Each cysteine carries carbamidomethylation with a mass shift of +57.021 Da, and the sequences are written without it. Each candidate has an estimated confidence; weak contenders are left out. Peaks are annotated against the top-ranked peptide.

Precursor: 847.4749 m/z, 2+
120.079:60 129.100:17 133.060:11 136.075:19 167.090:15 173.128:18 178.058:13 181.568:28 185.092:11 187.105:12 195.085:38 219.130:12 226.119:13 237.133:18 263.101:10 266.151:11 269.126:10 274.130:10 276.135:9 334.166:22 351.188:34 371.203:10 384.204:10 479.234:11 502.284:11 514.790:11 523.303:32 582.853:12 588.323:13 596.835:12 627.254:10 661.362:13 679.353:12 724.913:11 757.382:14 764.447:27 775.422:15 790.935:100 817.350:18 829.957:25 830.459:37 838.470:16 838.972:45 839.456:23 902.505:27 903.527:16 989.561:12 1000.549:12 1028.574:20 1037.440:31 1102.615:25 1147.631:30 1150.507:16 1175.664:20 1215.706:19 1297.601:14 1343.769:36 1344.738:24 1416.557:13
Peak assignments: Imm-F 120.08, a2 167.09, internal PS 185.09, internal SV 187.11, b2 195.09, y2 219.13, b3-NH3 334.17, b3 351.19, y5 502.28, b9-NH3^2 514.79, b9^2 523.30, b10-NH3^2 588.32, b10^2 596.84, b6-H2O 661.36, b6 679.35, b7-NH3 775.42, p-H2O^2 838.47, p-NH3^2 838.97, y8 902.51, b9-NH3 1028.57, y10 1102.62, b10-NH3 1175.66, y11 1215.71, y12 1343.77
First choice: GHRQLSLPRFPSVSL [very strong]
Elemental formula: C76H124N24O20; Theoretical neutral mass: 1692.9424 Da; Precursor mass error: -4.2 ppm; Explained intensity: 45%; Backbone bonds with an ion: 9 of 14; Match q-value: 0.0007; Species: Homo sapiens

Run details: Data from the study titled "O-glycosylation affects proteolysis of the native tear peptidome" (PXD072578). The sample was prepared from Homo sapiens. Sample conditions: material: tear fluid; extract: endogenous peptides (10 kDa filtrate). The peptides were analyzed without enzymatic digestion. Spectra from Orbitrap Eclipse, fragmentation method HCD.